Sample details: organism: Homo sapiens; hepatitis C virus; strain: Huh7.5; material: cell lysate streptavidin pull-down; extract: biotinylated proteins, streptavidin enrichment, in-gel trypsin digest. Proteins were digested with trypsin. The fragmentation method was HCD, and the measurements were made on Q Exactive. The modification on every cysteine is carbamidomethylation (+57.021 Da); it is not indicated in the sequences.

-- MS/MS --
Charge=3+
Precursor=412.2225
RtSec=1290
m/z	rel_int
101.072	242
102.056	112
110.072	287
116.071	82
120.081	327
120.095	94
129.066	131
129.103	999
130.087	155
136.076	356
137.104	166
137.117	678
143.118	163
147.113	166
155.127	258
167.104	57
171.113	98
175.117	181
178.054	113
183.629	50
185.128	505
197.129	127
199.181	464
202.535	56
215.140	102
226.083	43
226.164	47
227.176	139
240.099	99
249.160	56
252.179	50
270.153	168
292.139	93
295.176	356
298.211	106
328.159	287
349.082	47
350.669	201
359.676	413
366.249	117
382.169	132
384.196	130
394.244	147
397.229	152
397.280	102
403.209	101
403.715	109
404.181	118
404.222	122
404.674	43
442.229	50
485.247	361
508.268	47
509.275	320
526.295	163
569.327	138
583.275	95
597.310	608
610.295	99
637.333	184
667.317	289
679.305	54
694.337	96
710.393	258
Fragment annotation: y1-18 (137.12); y4 (485.25); b2 (295.18); b4 (509.28); y1 (155.13); Q immonium (101.07); b5 (637.33); y2 (270.15); b3 (394.24); y3 (384.20); a3 (366.25)
Matches:
* R[Label:13C(6)15N(4)]QVDQLTNDK[Label:13C(6)15N(2)]	0.99
Mods: a heavy SILAC label on R1 and a heavy SILAC label on K10 | Formula: C37[13C]12H85N11[15N]6O19 | Theoretical neutral mass: 1233.6432 Da | Error: +2.0 ppm | Explained intensity: 24% | Cleavages seen: 8 of 9 | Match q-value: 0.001 | Neutral mass: 1233.646 Da